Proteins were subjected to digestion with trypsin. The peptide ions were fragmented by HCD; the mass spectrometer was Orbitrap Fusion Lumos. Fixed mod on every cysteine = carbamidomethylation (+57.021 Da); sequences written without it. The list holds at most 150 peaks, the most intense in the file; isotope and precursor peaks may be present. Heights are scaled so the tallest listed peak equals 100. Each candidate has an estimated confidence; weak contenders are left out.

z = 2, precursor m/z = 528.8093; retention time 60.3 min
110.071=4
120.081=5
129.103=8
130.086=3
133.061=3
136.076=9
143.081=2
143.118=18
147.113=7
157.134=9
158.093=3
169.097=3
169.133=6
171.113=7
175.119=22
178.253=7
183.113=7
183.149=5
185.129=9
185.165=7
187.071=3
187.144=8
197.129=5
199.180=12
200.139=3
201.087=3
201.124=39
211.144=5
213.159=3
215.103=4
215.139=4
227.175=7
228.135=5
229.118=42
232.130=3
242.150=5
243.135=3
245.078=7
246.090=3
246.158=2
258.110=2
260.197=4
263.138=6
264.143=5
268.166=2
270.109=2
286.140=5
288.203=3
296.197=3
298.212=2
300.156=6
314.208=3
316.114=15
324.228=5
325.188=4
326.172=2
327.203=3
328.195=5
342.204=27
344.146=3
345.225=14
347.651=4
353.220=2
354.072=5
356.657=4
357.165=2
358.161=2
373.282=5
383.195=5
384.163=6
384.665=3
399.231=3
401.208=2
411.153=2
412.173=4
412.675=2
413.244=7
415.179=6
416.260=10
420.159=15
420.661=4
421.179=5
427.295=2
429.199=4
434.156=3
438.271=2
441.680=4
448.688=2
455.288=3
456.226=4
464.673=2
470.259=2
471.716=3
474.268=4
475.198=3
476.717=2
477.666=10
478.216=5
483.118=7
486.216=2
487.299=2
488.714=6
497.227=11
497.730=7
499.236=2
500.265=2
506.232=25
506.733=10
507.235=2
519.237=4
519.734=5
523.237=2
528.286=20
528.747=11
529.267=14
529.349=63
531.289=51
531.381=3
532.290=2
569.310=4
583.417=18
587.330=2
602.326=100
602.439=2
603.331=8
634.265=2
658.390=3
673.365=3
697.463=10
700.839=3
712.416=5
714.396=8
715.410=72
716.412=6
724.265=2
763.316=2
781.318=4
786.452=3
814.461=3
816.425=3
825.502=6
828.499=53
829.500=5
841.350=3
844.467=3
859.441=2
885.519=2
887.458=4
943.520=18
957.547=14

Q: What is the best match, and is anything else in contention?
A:
1. LDILAGEVAR: 99%

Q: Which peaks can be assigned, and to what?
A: 143.118 int(VA-CO); 157.134 int(LA-CO); 158.093 y1-NH3; 171.113 int(VA); 175.119 y1; 185.129 int(LA); 187.071 int(GE); 199.180 int(IL-CO); 201.124 a2; 227.175 int(IL); 229.118 b2; 242.150 int(LAG); 246.158 y2; 258.110 int(AGE); 286.140 int(GEV); 298.212 int(ILA); 300.156 int(EVA); 314.208 a3; 328.195 y3-NH3; 342.204 b3; 345.225 y3; 427.295 a4; 455.288 b4; 474.268 y4; 531.289 y5; 532.290 y5 13C; 602.326 y6; 603.331 y6 13C; 715.410 y7; 716.412 y7 13C; 828.499 y8; 829.500 y8 13C; 943.520 y9